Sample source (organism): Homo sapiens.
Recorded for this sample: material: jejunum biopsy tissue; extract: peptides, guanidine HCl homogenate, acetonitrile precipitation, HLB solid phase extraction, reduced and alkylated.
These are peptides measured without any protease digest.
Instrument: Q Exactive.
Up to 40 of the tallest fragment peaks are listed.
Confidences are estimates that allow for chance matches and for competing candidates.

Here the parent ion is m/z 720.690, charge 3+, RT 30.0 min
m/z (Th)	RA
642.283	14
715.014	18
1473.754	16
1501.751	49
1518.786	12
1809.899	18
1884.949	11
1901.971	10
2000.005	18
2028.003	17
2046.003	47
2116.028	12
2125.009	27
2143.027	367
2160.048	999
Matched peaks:
642.283  y6
1901.971  y18
1518.786  b14
2028.003  b19
1884.949  y18-NH3
1501.751  b14-NH3
1809.899  b17-NH3
2000.005  a19
715.014  prec-NH3^3
2160.048  prec
Likeliest peptide: [+42.0106]-SETSRTAFGGRRAVPPNNSN
Est. probability: 60%
Lower-ranked matches: none found
Observed mass: 2159.048 Da